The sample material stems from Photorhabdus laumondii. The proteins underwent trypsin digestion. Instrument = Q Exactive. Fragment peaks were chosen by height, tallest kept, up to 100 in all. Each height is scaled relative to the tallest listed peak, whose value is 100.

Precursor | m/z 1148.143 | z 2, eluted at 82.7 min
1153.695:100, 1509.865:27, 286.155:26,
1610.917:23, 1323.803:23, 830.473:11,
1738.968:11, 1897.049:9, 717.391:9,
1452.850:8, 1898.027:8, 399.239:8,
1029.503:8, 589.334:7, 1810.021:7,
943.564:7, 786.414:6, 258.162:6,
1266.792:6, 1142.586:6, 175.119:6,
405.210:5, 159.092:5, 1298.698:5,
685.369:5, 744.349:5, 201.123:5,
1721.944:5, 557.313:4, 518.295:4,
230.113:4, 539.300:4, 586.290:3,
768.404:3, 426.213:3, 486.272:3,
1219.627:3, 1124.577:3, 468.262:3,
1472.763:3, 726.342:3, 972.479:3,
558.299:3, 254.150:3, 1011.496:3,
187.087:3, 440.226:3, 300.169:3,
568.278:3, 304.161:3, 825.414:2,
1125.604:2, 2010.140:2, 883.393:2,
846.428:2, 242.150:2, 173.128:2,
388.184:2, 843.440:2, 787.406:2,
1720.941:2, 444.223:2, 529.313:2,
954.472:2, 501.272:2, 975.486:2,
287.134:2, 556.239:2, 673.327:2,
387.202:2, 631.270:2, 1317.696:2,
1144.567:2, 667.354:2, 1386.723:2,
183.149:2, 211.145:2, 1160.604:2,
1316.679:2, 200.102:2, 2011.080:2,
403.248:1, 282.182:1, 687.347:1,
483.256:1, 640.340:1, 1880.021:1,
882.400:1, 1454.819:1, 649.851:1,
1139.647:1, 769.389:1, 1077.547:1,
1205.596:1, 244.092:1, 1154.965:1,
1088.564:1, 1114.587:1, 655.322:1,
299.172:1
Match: VWLSAQTGEGIPLLLQALTER
Probability: 0.99
Modifications: none; Molecular formula: C104H171N27O31; Share of listed intensity explained: 83%; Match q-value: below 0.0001; Source protein: GTPase HflX (hflX, A0A6L9JUR6); Residues: 340-360; Observed mass: 2294.271 Da; Residues whose order the peaks leave open: V1-W2, P12-L13
Identified fragments: Imm-W 159.092, int. LS-CO 173.128, y1+ 175.119, int. IP-CO 183.149, int. AQ 200.102, int. LS 201.123, int. IP 211.145, int. QT 230.113, int. LQ 242.150, int. GEG 244.092, a2+ 258.162, b2+ 286.155, y2-NH3+ 287.134, int. WL 300.169, y2+ 304.161, y3-H2O+ 387.202, y3-NH3+ 388.184, b3+ 399.239, y3+ 405.210, b4-H2O+ 468.262, b4+ 486.272, y4-NH3+ 501.272, y4+ 518.295, a5+ 529.313, b5-H2O+ 539.300, b5+ 557.313, y5+ 589.334, b6-H2O+ 667.354, b6+ 685.369, y6+ 717.391, b7-H2O+ 768.404, b7-NH3+ 769.389, b7+ 786.414, b7+ isotope 787.406, y7+ 830.473, b8+ 843.440, y8+ 943.564, b9-H2O+ 954.472, b9+ 972.479, b10-H2O+ 1011.496, b10+ 1029.503, a11+ 1114.587, b11-H2O+ 1124.577, b11+ 1142.586, y10+ 1153.695, y11+ 1266.792, y12+ 1323.803, y13+ 1452.850, y14+ 1509.865, y15+ 1610.917, y16-NH3+ 1721.944, y16+ 1738.968, y17+ 1810.021, y18-NH3+ 1880.021, y18+ 1897.049, y18+ isotope 1898.027, y19+ 2010.140